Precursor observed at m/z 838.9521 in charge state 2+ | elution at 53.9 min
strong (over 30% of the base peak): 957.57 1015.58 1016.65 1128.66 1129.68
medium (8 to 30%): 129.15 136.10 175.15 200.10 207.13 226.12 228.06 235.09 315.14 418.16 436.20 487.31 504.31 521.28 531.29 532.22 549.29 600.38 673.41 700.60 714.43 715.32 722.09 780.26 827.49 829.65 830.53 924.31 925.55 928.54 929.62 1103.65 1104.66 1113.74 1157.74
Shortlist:
#1 SFSNIISTLNPEAKR: 99%
Modified residues: none; Molecular formula: C73H121N21O24; Mass error: +0.2 ppm; Cleavages seen: 9 of 14; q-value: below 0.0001; Protein: Glutaminyl-peptide cyclotransferase (Qpct, Q9CYK2); Position in protein: 120-134; Species: Mus musculus; Measured neutral mass: 1675.890 Da
Fragment ions: y1 175.15, a2 207.13, b2 235.09, b4-H2O 418.16, b4 436.20, a5 521.28, b5-H2O 531.29, b5-NH3 532.22, b5 549.29, y5 600.38, y6 714.43, y13++ 722.09, y7 827.49, y8 928.54, y8 isotope 929.62, y9 1015.58, y9 isotope 1016.65, y10 1128.66, y10 isotope 1129.68

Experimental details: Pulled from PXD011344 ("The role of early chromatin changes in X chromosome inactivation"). The origin of the sample is Mus musculus. Conditions of this sample: strain: TX1072 female embryonic stem cell line or derived clone; material: embryonic stem cell nuclear extract; extract: anti-FLAG immunoprecipitation, on-bead digest. Proteins were proteolysed with trypsin. Instrument: Orbitrap Fusion; fragmentation: HCD. Expect fragment mass errors of up to 0.5 m/z.